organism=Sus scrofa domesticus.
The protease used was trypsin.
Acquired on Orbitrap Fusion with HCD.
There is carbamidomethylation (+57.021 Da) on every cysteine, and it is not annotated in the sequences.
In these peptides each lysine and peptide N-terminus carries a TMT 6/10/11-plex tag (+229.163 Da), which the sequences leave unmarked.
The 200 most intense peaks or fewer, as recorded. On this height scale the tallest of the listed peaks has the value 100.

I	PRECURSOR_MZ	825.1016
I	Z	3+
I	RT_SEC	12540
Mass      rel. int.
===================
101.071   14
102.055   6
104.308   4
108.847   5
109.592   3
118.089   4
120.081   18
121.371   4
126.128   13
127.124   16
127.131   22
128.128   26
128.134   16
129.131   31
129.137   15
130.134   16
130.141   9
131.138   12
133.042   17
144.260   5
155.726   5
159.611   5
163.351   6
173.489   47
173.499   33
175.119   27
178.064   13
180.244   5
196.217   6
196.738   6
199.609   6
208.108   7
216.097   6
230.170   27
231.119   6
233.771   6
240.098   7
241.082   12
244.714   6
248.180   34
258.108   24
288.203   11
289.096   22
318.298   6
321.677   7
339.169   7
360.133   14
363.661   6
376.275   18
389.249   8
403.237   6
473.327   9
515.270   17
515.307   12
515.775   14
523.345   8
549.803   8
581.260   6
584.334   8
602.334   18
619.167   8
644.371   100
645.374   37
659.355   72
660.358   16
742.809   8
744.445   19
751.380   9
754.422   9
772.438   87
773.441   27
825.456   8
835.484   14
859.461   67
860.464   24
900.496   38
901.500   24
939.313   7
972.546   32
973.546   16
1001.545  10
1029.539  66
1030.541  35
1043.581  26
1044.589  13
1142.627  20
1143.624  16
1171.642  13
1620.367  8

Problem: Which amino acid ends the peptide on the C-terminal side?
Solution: The residue is arginine (R).

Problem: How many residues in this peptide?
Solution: 21 residues in total.

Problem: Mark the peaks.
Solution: 175.119 y1 +R | 288.203 y2 +L | 389.249 y3 +T | 644.371 y6 +PGT | 859.461 y8 +SQ | 972.546 y9 +L | 1043.581 y10 +A | 1171.642 y11 +Q | 515.307 b3 +LGD | 602.334 b4 +S | 659.355 b5 +G | 772.438 b6 +I | 900.496 b7 +Q | 1029.539 b8 +E | 1142.627 b9 +L | 754.422 b6-H2O | 744.445 a6 | 1001.545 a8 | 216.097 internal-SQ | 240.098 internal-QE-H2O | 258.108 internal-QE | 289.096 internal-CQ | 360.133 internal-CQA | 101.071 imm Q | 102.055 imm E | 133.042 imm C(cam) | 230.170 cleaved tag | 126.128 reporter ion | 127.124 reporter ion | 127.131 reporter ion | 128.128 reporter ion | 128.134 reporter ion | 129.131 reporter ion | 129.137 reporter ion | 130.134 reporter ion | 130.141 reporter ion | 131.138 reporter ion | 645.374 y6 M+1 | 660.358 b5 M+1 | 773.441 b6 M+1 | 860.464 y8 M+1 | 901.500 b7 M+1 | 973.546 y9 M+1 | 1030.541 b8 M+1 | 1044.589 y10 M+1 | 1143.624 b9 M+1

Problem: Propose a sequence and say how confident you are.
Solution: LGDSGIQELCQALSQPGTTLR [0.99]

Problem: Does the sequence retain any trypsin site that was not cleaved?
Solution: It has none.

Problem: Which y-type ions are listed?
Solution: y1, y2, y3, y6, y8, y9, y10 and y11.